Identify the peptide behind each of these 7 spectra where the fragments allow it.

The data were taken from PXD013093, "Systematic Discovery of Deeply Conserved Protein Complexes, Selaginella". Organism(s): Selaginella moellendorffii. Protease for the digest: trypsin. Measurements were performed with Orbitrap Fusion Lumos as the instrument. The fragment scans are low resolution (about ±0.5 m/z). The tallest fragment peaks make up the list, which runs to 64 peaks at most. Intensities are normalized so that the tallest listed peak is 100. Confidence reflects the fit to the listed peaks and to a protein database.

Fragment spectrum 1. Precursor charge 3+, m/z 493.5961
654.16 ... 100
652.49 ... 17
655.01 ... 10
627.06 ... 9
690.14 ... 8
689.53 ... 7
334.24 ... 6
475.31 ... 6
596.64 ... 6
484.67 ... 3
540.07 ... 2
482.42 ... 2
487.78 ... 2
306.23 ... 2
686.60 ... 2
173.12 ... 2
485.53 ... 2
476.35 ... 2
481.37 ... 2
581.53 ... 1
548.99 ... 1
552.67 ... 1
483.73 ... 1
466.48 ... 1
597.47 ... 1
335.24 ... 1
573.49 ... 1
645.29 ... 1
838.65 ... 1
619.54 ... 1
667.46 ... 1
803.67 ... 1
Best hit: TADLDLAEFDIKK (very likely)
Elemental formula: C66H107N15O23 | Cleavages seen: 5 of 12 | Stretches of unproven order: L6-K13
Annotated peaks:
654.16 ... 100 <y11²⁺>
652.49 ... 17 <?>
655.01 ... 10 <?>
627.06 ... 9 <?>
690.14 ... 8 <?>
689.53 ... 7 <y12²⁺>
334.24 ... 6 <?>
475.31 ... 6 <?>
596.64 ... 6 <y10²⁺>
484.67 ... 3 <?>
540.07 ... 2 <y9²⁺>
482.42 ... 2 <y8²⁺>
487.78 ... 2 <parent-H2O³⁺>
306.23 ... 2 <b6-H2O²⁺>
686.60 ... 2 <?>
173.12 ... 2 <b2>
485.53 ... 2 <?>
476.35 ... 2 <?>
481.37 ... 2 <?>
581.53 ... 1 <?>
548.99 ... 1 <?>
552.67 ... 1 <?>
483.73 ... 1 <?>
466.48 ... 1 <?>
597.47 ... 1 <?>
335.24 ... 1 <?>
573.49 ... 1 <?>
645.29 ... 1 <?>
838.65 ... 1 <?>
619.54 ... 1 <?>
667.46 ... 1 <?>
803.67 ... 1 <?>

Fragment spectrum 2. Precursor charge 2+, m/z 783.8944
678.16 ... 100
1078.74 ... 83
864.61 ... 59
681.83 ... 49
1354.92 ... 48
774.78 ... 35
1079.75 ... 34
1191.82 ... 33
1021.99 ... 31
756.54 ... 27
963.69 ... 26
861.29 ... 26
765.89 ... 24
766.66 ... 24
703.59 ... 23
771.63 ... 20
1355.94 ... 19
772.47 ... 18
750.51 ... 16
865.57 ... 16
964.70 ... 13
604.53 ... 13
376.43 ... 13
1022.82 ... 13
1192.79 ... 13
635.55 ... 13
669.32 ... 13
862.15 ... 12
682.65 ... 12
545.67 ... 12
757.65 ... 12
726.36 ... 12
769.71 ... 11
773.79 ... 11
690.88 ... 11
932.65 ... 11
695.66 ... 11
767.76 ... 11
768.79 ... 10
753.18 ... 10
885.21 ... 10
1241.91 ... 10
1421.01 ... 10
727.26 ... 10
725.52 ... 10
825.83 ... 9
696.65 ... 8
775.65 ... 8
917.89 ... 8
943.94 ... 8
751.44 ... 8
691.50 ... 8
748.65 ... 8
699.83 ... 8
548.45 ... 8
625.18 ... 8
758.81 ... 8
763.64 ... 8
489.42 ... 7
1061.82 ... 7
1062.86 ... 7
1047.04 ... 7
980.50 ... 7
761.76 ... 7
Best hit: IVYLDVNDSGTGWK (near certain)
Elemental formula: C71H107N17O23 | Cleavages seen: 9 of 13 | Stretches of unproven order: I1-V2, G10-W13
Annotated peaks:
678.16 ... 100 <y12²⁺>
1078.74 ... 83 <y10>
864.61 ... 59 <y8>
681.83 ... 49 <?>
1354.92 ... 48 <y12>
774.78 ... 35 <parent-H2O²⁺>
1079.75 ... 34 <y10+i>
1191.82 ... 33 <y11>
1021.99 ... 31 <?>
756.54 ... 27 <?>
963.69 ... 26 <y9>
861.29 ... 26 <?>
765.89 ... 24 <?>
766.66 ... 24 <?>
703.59 ... 23 <b6>
771.63 ... 20 <?>
1355.94 ... 19 <y12+i>
772.47 ... 18 <?>
750.51 ... 16 <y7>
865.57 ... 16 <y8+i>
964.70 ... 13 <y9+i>
604.53 ... 13 <b5>
376.43 ... 13 <b3>
1022.82 ... 13 <?>
1192.79 ... 13 <y11+i>
635.55 ... 13 <y6>
669.32 ... 13 <?>
862.15 ... 12 <?>
682.65 ... 12 <?>
545.67 ... 12 <?>
757.65 ... 12 <?>
726.36 ... 12 <?>
769.71 ... 11 <?>
773.79 ... 11 <?>
690.88 ... 11 <?>
932.65 ... 11 <b8>
695.66 ... 11 <?>
767.76 ... 11 <?>
768.79 ... 10 <?>
753.18 ... 10 <?>
885.21 ... 10 <?>
1241.91 ... 10 <?>
1421.01 ... 10 <b13>
727.26 ... 10 <?>
725.52 ... 10 <?>
825.83 ... 9 <?>
696.65 ... 8 <?>
775.65 ... 8 <?>
917.89 ... 8 <?>
943.94 ... 8 <?>
751.44 ... 8 <y7+i>
691.50 ... 8 <?>
748.65 ... 8 <?>
699.83 ... 8 <?>
548.45 ... 8 <y5>
625.18 ... 8 <?>
758.81 ... 8 <?>
763.64 ... 8 <?>
489.42 ... 7 <b4>
1061.82 ... 7 <?>
1062.86 ... 7 <?>
1047.04 ... 7 <?>
980.50 ... 7 <?>
761.76 ... 7 <?>

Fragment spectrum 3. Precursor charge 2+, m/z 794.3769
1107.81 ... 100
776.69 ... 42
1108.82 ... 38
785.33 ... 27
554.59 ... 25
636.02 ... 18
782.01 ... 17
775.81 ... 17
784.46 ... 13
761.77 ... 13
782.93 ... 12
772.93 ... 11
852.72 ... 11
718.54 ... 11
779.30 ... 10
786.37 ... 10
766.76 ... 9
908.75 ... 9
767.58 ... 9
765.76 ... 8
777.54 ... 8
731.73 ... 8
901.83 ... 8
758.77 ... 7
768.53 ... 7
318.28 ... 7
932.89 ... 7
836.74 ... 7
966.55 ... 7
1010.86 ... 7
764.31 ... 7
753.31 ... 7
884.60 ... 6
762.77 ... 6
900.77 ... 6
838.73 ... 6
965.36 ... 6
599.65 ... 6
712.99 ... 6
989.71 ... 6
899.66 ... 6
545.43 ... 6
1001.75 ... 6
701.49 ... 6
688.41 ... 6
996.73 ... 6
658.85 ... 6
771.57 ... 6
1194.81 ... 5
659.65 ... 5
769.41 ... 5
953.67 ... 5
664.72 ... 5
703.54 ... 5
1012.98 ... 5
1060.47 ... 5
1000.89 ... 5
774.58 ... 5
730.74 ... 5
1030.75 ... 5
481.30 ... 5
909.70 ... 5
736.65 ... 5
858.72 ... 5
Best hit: EGMYPGTSTYVNLR (near certain)
Elemental formula: C69H106N18O23S | Cleavages seen: 7 of 13 | Stretches of unproven order: E1-M3, Y10-R14
Annotated peaks:
1107.81 ... 100 <y10>
776.69 ... 42 <?>
1108.82 ... 38 <y10+i>
785.33 ... 27 <parent-H2O²⁺>
554.59 ... 25 <y10²⁺>
636.02 ... 18 <y11²⁺>
782.01 ... 17 <?>
775.81 ... 17 <?>
784.46 ... 13 <?>
761.77 ... 13 <?>
782.93 ... 12 <?>
772.93 ... 11 <?>
852.72 ... 11 <y7>
718.54 ... 11 <b7-H2O>
779.30 ... 10 <?>
786.37 ... 10 <?>
766.76 ... 9 <?>
908.75 ... 9 <?>
767.58 ... 9 <?>
765.76 ... 8 <y6>
777.54 ... 8 <?>
731.73 ... 8 <?>
901.83 ... 8 <?>
758.77 ... 7 <?>
768.53 ... 7 <?>
318.28 ... 7 <b3>
932.89 ... 7 <?>
836.74 ... 7 <?>
966.55 ... 7 <?>
1010.86 ... 7 <y9>
764.31 ... 7 <?>
753.31 ... 7 <?>
884.60 ... 6 <?>
762.77 ... 6 <?>
900.77 ... 6 <?>
838.73 ... 6 <?>
965.36 ... 6 <?>
599.65 ... 6 <?>
712.99 ... 6 <?>
989.71 ... 6 <?>
899.66 ... 6 <?>
545.43 ... 6 <?>
1001.75 ... 6 <?>
701.49 ... 6 <?>
688.41 ... 6 <?>
996.73 ... 6 <?>
658.85 ... 6 <?>
771.57 ... 6 <?>
1194.81 ... 5 <?>
659.65 ... 5 <?>
769.41 ... 5 <?>
953.67 ... 5 <y8>
664.72 ... 5 <y5>
703.54 ... 5 <?>
1012.98 ... 5 <?>
1060.47 ... 5 <?>
1000.89 ... 5 <?>
774.58 ... 5 <?>
730.74 ... 5 <?>
1030.75 ... 5 <?>
481.30 ... 5 <b4>
909.70 ... 5 <?>
736.65 ... 5 <b7>
858.72 ... 5 <?>

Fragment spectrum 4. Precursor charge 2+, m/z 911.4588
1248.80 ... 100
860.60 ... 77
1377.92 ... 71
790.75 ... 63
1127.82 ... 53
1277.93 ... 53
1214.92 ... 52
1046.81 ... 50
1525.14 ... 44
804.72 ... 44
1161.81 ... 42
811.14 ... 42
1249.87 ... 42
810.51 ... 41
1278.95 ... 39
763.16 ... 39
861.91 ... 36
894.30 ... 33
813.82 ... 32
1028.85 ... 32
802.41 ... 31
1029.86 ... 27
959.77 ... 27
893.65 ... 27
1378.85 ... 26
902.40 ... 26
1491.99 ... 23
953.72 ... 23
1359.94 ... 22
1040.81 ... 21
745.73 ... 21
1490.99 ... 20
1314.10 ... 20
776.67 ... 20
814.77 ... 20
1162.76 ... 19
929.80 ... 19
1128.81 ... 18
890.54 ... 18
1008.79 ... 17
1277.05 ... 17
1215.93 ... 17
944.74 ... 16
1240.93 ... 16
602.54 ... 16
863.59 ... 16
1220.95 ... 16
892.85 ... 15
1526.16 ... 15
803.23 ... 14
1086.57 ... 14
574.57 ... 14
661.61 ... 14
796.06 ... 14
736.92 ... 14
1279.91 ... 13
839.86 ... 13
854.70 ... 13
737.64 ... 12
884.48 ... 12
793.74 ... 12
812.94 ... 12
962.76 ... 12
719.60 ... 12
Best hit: FALLESDSVDDDLAALK (near certain)
Elemental formula: C80H128N18O30 | Cleavages seen: 9 of 16 | Stretches of unproven order: F1-L3, D11-A14, A15-K17
Annotated peaks:
1248.80 ... 100 <y12>
860.60 ... 77 <y8>
1377.92 ... 71 <y13>
790.75 ... 63 <?>
1127.82 ... 53 <?>
1277.93 ... 53 <?>
1214.92 ... 52 <?>
1046.81 ... 50 <y10>
1525.14 ... 44 <?>
804.72 ... 44 <?>
1161.81 ... 42 <y11>
811.14 ... 42 <?>
1249.87 ... 42 <y12+i>
810.51 ... 41 <?>
1278.95 ... 39 <?>
763.16 ... 39 <?>
861.91 ... 36 <?>
894.30 ... 33 <?>
813.82 ... 32 <?>
1028.85 ... 32 <?>
802.41 ... 31 <?>
1029.86 ... 27 <?>
959.77 ... 27 <y9>
893.65 ... 27 <?>
1378.85 ... 26 <y13+i>
902.40 ... 26 <?>
1491.99 ... 23 <b14>
953.72 ... 23 <?>
1359.94 ... 22 <?>
1040.81 ... 21 <?>
745.73 ... 21 <y7>
1490.99 ... 20 <y14>
1314.10 ... 20 <?>
776.67 ... 20 <b7>
814.77 ... 20 <?>
1162.76 ... 19 <y11+i>
929.80 ... 19 <?>
1128.81 ... 18 <?>
890.54 ... 18 <?>
1008.79 ... 17 <?>
1277.05 ... 17 <?>
1215.93 ... 17 <?>
944.74 ... 16 <b9-H2O>
1240.93 ... 16 <?>
602.54 ... 16 <?>
863.59 ... 16 <b8>
1220.95 ... 16 <?>
892.85 ... 15 <?>
1526.16 ... 15 <?>
803.23 ... 14 <?>
1086.57 ... 14 <?>
574.57 ... 14 <b5>
661.61 ... 14 <b6>
796.06 ... 14 <?>
736.92 ... 14 <?>
1279.91 ... 13 <?>
839.86 ... 13 <?>
854.70 ... 13 <?>
737.64 ... 12 <?>
884.48 ... 12 <?>
793.74 ... 12 <?>
812.94 ... 12 <?>
962.76 ... 12 <b9>
719.60 ... 12 <?>

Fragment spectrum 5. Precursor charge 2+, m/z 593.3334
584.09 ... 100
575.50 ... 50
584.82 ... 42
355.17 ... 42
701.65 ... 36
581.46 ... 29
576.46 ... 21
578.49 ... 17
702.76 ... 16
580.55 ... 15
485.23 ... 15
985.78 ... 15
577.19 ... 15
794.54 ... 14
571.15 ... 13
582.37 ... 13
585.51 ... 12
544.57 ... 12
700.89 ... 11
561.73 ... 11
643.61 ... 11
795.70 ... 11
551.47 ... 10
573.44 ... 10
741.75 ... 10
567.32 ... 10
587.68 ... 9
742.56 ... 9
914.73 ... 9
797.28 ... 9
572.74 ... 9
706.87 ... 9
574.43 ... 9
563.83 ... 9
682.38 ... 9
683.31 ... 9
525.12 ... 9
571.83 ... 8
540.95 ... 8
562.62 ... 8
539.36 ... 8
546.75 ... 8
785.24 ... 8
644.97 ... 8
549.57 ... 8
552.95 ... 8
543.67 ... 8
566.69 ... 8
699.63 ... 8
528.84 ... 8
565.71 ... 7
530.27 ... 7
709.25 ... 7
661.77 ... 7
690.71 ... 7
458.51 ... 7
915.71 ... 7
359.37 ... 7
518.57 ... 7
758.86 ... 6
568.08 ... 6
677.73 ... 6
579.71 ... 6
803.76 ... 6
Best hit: VTANVDQVLAR (near certain)
Elemental formula: C50H88N16O17 | Cleavages seen: 5 of 10 | Stretches of unproven order: V1-T2, N4-V5, D6-Q7, L9-R11
Annotated peaks:
584.09 ... 100 <parent-H2O²⁺>
575.50 ... 50 <?>
584.82 ... 42 <?>
355.17 ... 42 <?>
701.65 ... 36 <y6>
581.46 ... 29 <?>
576.46 ... 21 <?>
578.49 ... 17 <?>
702.76 ... 16 <y6+i>
580.55 ... 15 <?>
485.23 ... 15 <?>
985.78 ... 15 <y9>
577.19 ... 15 <?>
794.54 ... 14 <?>
571.15 ... 13 <?>
582.37 ... 13 <?>
585.51 ... 12 <?>
544.57 ... 12 <?>
700.89 ... 11 <?>
561.73 ... 11 <?>
643.61 ... 11 <?>
795.70 ... 11 <?>
551.47 ... 10 <?>
573.44 ... 10 <?>
741.75 ... 10 <?>
567.32 ... 10 <?>
587.68 ... 9 <?>
742.56 ... 9 <?>
914.73 ... 9 <y8>
797.28 ... 9 <?>
572.74 ... 9 <?>
706.87 ... 9 <?>
574.43 ... 9 <?>
563.83 ... 9 <?>
682.38 ... 9 <?>
683.31 ... 9 <?>
525.12 ... 9 <?>
571.83 ... 8 <?>
540.95 ... 8 <?>
562.62 ... 8 <?>
539.36 ... 8 <?>
546.75 ... 8 <?>
785.24 ... 8 <?>
644.97 ... 8 <?>
549.57 ... 8 <?>
552.95 ... 8 <?>
543.67 ... 8 <?>
566.69 ... 8 <?>
699.63 ... 8 <?>
528.84 ... 8 <?>
565.71 ... 7 <?>
530.27 ... 7 <?>
709.25 ... 7 <?>
661.77 ... 7 <?>
690.71 ... 7 <?>
458.51 ... 7 <y4>
915.71 ... 7 <y8+i>
359.37 ... 7 <y3>
518.57 ... 7 <?>
758.86 ... 6 <?>
568.08 ... 6 <?>
677.73 ... 6 <?>
579.71 ... 6 <?>
803.76 ... 6 <?>

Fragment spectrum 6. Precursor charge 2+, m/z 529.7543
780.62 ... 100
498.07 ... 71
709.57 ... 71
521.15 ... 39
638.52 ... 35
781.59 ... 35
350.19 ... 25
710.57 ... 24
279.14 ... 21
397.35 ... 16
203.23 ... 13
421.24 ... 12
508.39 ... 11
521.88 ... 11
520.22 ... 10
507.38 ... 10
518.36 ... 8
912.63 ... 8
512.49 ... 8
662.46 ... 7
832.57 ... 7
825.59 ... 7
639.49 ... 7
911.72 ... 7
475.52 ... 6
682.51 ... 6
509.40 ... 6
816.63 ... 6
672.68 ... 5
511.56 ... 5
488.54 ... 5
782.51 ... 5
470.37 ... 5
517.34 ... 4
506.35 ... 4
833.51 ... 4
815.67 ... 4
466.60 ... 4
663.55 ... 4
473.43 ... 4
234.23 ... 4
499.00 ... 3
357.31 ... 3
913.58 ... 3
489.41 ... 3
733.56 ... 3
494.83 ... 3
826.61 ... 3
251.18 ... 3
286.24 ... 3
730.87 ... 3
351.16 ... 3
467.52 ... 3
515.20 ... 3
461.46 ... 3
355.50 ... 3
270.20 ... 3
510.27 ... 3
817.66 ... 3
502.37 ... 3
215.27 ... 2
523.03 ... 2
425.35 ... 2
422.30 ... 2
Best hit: M(+15.99)MAALQYSK (very likely); MM(+15.99)AALQYSK (long shot)
The fragments leave the site open.
Elemental formula: C45H75N11O14S2 | Cleavages seen: 7 of 8 | Stretches of unproven order: L5-Q6
Annotated peaks (first sequence):
780.62 ... 100 <y7>
498.07 ... 71 <?>
709.57 ... 71 <y6>
521.15 ... 39 <parent-H2O²⁺>
638.52 ... 35 <y5>
781.59 ... 35 <y7+i>
350.19 ... 25 <b3>
710.57 ... 24 <y6+i>
279.14 ... 21 <b2>
397.35 ... 16 <y3>
203.23 ... 13 <?>
421.24 ... 12 <b4>
508.39 ... 11 <y4-NH3>
521.88 ... 11 <?>
520.22 ... 10 <?>
507.38 ... 10 <y4-H2O>
518.36 ... 8 <?>
912.63 ... 8 <b8>
512.49 ... 8 <?>
662.46 ... 7 <b6>
832.57 ... 7 <?>
825.59 ... 7 <b7>
639.49 ... 7 <y5+i>
911.72 ... 7 <y8>
475.52 ... 6 <?>
682.51 ... 6 <?>
509.40 ... 6 <?>
816.63 ... 6 <?>
672.68 ... 5 <?>
511.56 ... 5 <?>
488.54 ... 5 <?>
782.51 ... 5 <?>
470.37 ... 5 <?>
517.34 ... 4 <?>
506.35 ... 4 <?>
833.51 ... 4 <?>
815.67 ... 4 <?>
466.60 ... 4 <?>
663.55 ... 4 <b6+i>
473.43 ... 4 <?>
234.23 ... 4 <y2>
499.00 ... 3 <?>
357.31 ... 3 <?>
913.58 ... 3 <b8+i>
489.41 ... 3 <?>
733.56 ... 3 <?>
494.83 ... 3 <?>
826.61 ... 3 <b7+i>
251.18 ... 3 <a2>
286.24 ... 3 <?>
730.87 ... 3 <?>
351.16 ... 3 <b3+i>
467.52 ... 3 <?>
515.20 ... 3 <?>
461.46 ... 3 <?>
355.50 ... 3 <?>
270.20 ... 3 <?>
510.27 ... 3 <?>
817.66 ... 3 <?>
502.37 ... 3 <?>
215.27 ... 2 <?>
523.03 ... 2 <?>
425.35 ... 2 <?>
422.30 ... 2 <b4+i>

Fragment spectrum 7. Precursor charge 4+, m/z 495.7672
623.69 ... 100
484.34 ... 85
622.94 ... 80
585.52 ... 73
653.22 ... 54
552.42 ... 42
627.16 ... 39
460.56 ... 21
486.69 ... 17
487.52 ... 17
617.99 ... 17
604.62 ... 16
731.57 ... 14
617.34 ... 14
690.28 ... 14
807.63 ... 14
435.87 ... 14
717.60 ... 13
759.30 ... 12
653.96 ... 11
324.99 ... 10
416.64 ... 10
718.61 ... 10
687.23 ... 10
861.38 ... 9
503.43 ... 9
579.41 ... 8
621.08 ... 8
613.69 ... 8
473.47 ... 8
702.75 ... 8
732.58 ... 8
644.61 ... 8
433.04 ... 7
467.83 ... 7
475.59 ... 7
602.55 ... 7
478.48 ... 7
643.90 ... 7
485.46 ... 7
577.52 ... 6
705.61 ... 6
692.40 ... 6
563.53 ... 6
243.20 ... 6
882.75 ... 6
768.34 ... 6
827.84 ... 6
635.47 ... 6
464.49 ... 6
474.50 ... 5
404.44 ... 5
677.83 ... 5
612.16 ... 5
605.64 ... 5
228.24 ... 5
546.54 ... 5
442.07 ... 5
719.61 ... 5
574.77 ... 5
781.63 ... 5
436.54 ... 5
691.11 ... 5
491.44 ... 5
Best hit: INVHIVPHTHDDVGWLK (toss-up); INVHLVPHTHDDVGWLK (toss-up)
I/L variants: identical fragment masses.
Annotated peaks (first sequence):
623.69 ... 100 <?>
484.34 ... 85 <?>
622.94 ... 80 <y16³⁺>
585.52 ... 73 <?>
653.22 ... 54 <y11²⁺>
552.42 ... 42 <y14³⁺>
627.16 ... 39 <?>
460.56 ... 21 <b12³⁺>
486.69 ... 17 <?>
487.52 ... 17 <?>
617.99 ... 17 <?>
604.62 ... 16 <y10²⁺>
731.57 ... 14 <?>
617.34 ... 14 <?>
690.28 ... 14 <b12²⁺>
807.63 ... 14 <?>
435.87 ... 14 <y11³⁺>
717.60 ... 13 <y6>
759.30 ... 12 <?>
653.96 ... 11 <?>
324.99 ... 10 <?>
416.64 ... 10 <?>
718.61 ... 10 <?>
687.23 ... 10 <?>
861.38 ... 9 <b15²⁺>
503.43 ... 9 <y4>
579.41 ... 8 <?>
621.08 ... 8 <?>
613.69 ... 8 <?>
473.47 ... 8 <?>
702.75 ... 8 <?>
732.58 ... 8 <?>
644.61 ... 8 <?>
433.04 ... 7 <?>
467.83 ... 7 <?>
475.59 ... 7 <?>
602.55 ... 7 <y5>
478.48 ... 7 <?>
643.90 ... 7 <?>
485.46 ... 7 <?>
577.52 ... 6 <b5>
705.61 ... 6 <?>
692.40 ... 6 <?>
563.53 ... 6 <?>
243.20 ... 6 <?>
882.75 ... 6 <?>
768.34 ... 6 <?>
827.84 ... 6 <?>
635.47 ... 6 <?>
464.49 ... 6 <?>
474.50 ... 5 <?>
404.44 ... 5 <?>
677.83 ... 5 <?>
612.16 ... 5 <?>
605.64 ... 5 <?>
228.24 ... 5 <b2>
546.54 ... 5 <?>
442.07 ... 5 <?>
719.61 ... 5 <?>
574.77 ... 5 <?>
781.63 ... 5 <?>
436.54 ... 5 <?>
691.11 ... 5 <?>
491.44 ... 5 <?>